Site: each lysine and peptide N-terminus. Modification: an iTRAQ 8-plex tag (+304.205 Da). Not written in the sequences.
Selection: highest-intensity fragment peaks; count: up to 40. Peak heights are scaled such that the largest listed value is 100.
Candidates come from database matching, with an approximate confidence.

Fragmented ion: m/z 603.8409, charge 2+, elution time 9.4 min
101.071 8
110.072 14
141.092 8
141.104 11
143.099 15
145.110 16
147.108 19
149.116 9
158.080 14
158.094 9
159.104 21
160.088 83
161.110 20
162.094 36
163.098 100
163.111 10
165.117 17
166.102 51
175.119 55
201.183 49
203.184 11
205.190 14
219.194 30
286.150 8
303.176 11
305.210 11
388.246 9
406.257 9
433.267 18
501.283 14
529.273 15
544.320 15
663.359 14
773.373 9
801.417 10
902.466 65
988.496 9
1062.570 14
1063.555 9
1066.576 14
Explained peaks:
175.119,y1
303.176,y2
544.320,y4
801.417,y6
406.257,b1
663.359,b3
158.094,y1-NH3
286.150,y2-NH3
101.071,imm Q
305.210,cleaved tag
Call: TQEIQQR
Estimated probability: 0.90
Not ruled out: TQEAAVQR, 0.10
PTMs: only the fixed ones
Molecular formula: C43[13C]7H87N16[15N]O17
Mass error: +0.1 ppm
Intensity explained: 17%
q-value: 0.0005
Source protein: Apolipoprotein A-IV (A0A3Q1F9X6)
Residues: 213-219

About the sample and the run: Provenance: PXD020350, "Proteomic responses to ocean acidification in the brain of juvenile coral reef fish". The sample material stems from Acanthochromis polyacanthus. For digestion, trypsin was used. Analysis was carried out on Q Exactive HF.